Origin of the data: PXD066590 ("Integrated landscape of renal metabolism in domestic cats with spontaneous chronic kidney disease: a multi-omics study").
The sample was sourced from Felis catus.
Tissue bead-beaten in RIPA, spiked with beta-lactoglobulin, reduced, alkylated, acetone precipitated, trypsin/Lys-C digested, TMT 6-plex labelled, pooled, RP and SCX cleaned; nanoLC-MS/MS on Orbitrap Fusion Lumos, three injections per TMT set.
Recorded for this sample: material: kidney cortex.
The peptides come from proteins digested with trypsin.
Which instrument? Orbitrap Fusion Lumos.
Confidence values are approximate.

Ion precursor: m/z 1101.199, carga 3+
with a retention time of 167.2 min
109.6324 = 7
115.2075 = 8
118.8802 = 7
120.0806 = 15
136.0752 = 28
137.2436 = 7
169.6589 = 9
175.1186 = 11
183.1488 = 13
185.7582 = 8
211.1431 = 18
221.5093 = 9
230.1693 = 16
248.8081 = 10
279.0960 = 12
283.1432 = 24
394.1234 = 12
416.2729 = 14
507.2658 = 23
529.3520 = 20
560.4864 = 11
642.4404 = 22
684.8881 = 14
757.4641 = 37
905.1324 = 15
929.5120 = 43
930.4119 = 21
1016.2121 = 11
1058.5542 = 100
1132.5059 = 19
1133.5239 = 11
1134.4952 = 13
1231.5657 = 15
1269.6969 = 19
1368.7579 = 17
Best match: (tmt)-SVLLDGDEPLVYFYDDVTTMYEGFQR, 90%
Chemical formula: C148[13C]4H222N31[15N]O48S; Intensity explained: 69%; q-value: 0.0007; Protein: Long-chain-fatty-acid--CoA ligase (ACSL1, A0ABI7X0R7); Residues: 73-98
Peak labels:
- immonium F, 120.0806
- immonium Y, 136.0752
- y1, 175.1186
- internal-PL-CO, 183.1488
- internal-PL, 211.1431
- cleaved tag, 230.1693
- internal-YD, 279.0960
- internal-YDD, 394.1234
- b2, 416.2729
- y4, 507.2658
- b3, 529.3520
- b4, 642.4404
- b5, 757.4641
- b7, 929.5120
- y7, 930.4119
- b8, 1058.5542
- y9, 1132.5059
- y10, 1231.5657